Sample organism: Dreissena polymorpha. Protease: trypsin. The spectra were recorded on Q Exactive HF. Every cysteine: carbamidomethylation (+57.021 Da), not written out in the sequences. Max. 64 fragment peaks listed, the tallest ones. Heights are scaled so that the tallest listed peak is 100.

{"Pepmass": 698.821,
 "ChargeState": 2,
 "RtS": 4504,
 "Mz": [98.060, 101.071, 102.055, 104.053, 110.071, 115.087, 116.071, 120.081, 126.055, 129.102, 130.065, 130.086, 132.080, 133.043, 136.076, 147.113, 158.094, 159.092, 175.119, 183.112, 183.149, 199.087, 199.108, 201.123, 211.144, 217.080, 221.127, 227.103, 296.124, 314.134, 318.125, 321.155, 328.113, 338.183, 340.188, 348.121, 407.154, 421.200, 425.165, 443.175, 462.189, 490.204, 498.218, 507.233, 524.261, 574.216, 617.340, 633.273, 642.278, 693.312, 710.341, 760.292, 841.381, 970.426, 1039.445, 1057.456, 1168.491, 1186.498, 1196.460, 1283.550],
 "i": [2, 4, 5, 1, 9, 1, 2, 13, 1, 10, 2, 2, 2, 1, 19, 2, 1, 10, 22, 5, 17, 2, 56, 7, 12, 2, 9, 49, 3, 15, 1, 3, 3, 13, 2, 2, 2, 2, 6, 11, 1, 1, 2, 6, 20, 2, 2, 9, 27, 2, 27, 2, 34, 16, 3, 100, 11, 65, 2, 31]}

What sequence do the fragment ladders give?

The 2+ precursor ion, m/z 698.821, has neutral mass 1395.627 Da.

Reading from the C-terminal end, the y series starts at water plus a proton (19.018):
y1 175.119: +156.101 = R
y2 338.183: +163.064 = Y
y3 524.261: +186.078 = W
y4 710.341: +186.080 = W
y5 841.381: +131.040 = M
y6 970.426: +129.045 = E
y7 1057.456: +87.030 = S
y8 1186.498: +129.042 = E
y9 1283.550: +97.052 = P
Whole peptide (MH+) minus the last y ion: 113.08 = L/I

Beginning at a proton (1.007), read the b ions from the N-terminus:
b2 211.144: +210.137 = maybe L/I + P; order not shown
b3 340.188: +129.044 = E

The match is the peptide IPESEMWWYR. Its calculated mass is 1395.628 Da. Caveat: nothing in these steps tells L from I.

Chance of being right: 0.99
Annotation: 175.119 y1, 338.183 y2, 524.261 y3, 710.341 y4, 841.381 y5, 970.426 y6, 1057.456 y7, 1186.498 y8, 1283.550 y9, 642.278 y9(2+), 211.144 b2, 340.188 b3, 158.094 y1-NH3, 321.155 y2-NH3, 507.233 y3-NH3, 693.312 y4-NH3, 1039.445 y7-H2O, 1168.491 y8-H2O, 633.273 y9-H2O(2+), 183.149 a2, 199.108 internal PE-CO, 217.080 internal ES, 227.103 internal PE, 296.124 internal PES-H2O, 314.134 internal PES, 318.125 internal MW, 348.121 internal SEM, 443.175 internal PESE, 574.216 internal PESEM, 760.292 internal PESEMW, 102.055 imm E, 104.053 imm M, 136.076 imm Y, 159.092 imm W